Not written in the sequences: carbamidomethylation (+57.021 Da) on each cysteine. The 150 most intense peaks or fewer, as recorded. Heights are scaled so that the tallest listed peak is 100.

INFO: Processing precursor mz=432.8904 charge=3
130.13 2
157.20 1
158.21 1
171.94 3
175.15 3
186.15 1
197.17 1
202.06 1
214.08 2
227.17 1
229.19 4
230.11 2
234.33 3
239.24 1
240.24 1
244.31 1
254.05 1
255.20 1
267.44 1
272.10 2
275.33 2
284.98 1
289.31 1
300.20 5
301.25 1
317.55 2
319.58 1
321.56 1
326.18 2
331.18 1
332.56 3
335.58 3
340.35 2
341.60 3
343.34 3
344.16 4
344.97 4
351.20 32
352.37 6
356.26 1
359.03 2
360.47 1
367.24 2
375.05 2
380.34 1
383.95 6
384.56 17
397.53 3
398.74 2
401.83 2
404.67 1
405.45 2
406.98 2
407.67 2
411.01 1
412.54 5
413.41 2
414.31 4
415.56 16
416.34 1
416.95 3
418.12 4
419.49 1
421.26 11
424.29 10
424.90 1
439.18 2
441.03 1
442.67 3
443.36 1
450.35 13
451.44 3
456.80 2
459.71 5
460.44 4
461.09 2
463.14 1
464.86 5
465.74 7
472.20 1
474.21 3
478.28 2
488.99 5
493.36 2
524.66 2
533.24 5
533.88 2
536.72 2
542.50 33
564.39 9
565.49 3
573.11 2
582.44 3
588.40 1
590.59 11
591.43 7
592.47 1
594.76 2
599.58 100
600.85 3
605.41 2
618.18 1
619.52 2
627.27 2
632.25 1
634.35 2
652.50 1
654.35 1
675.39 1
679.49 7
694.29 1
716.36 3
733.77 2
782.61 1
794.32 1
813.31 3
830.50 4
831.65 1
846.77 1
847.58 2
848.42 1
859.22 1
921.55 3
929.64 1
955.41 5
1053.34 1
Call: VNKFEDNVGFK - 99%
Error: -1.3 ppm | Share of listed intensity explained: 50% | Cleavages seen: 7 of 10 | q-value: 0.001 | Neutral mass: 1295.649 Da
Fragment matches:
599.58  y10++
542.50  y9++
351.20  y3
415.56  b7-H2O++
450.35  y4
590.59  y10-H2O++
424.29  b7++
564.39  y5
679.49  y6
352.37  y3 isotope
955.41  y8
451.44  y4 isotope
565.49  y5 isotope
214.08  b2
130.13  y1-NH3
367.24  b6++
847.58  b7
848.42  b7 isotope

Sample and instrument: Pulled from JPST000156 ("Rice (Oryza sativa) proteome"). Organism: Oryza sativa. Sample details: material: undifferentiated cultured cells; extract: tryptic digest. Digestion was done with trypsin. The mass spectrometer was LTQ Orbitrap. Low-resolution MS/MS; allow 0.5 m/z on fragment masses.